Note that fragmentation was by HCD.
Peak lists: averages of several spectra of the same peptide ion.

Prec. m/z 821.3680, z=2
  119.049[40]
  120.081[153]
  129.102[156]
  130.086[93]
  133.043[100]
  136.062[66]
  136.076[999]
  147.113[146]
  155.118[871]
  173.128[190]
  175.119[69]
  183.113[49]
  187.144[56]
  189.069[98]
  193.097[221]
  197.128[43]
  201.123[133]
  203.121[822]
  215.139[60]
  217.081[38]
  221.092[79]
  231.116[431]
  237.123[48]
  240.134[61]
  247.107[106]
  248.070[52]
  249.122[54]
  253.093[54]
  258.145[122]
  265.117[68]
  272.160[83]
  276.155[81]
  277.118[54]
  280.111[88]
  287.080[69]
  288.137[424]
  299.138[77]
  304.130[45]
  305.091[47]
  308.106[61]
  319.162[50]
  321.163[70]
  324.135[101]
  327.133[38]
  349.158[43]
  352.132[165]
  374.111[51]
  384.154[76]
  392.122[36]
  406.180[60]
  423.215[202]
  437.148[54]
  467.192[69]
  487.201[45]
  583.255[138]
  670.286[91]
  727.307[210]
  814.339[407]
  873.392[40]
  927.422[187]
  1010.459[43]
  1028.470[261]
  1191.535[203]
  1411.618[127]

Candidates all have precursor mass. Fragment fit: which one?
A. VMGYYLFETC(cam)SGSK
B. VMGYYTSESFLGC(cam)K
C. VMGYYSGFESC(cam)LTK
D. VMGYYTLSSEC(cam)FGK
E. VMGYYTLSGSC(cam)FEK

Chosen: E (VMGYYTLSGSC(cam)FEK). Matches (b and y ions) = 6 for A, 7 for B, 6 for C, 9 for D and 12 for E.

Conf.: 99%
What each peak is: 120.081 imm(F), 129.102 y(1)-H2O, 130.086 y(1)-NH3, 133.043 imm(C(cam)), 136.076 imm(Y), 147.113 y(1), 173.128 internal-LS-CO, 183.113 internal-LS-H2O, 187.144 internal-TL-CO, 189.069 internal-MG, 193.097 internal-GY-CO, 197.128 internal-TL-H2O, 201.123 internal-LS, 203.121 a(2), 215.139 internal-TL, 221.092 internal-GY, 231.116 b(2), 237.123 internal-YT-CO, 247.107 internal-YT-H2O, 248.070 internal-SC(cam), 249.122 internal-FE-CO, 258.145 y(2)-H2O, 265.117 internal-YT, 276.155 y(2), 277.118 internal-FE, 280.111 internal-C(cam)F-CO, 287.080 internal-GSC(cam)-H2O, 288.137 b(3), 299.138 internal-YY-CO, 305.091 internal-GSC(cam), 308.106 internal-C(cam)F, 327.133 internal-YY, 352.132 internal-MGY, 384.154 internal-GYY, 392.122 internal-SGSC(cam), 437.148 internal-C(cam)FE, 583.255 y(4), 670.286 y(5), 727.307 y(6), 814.339 y(7), 927.422 y(8), 1010.459 y(9)-H2O, 1028.470 y(9), 1191.535 y(10), 1411.618 y(12)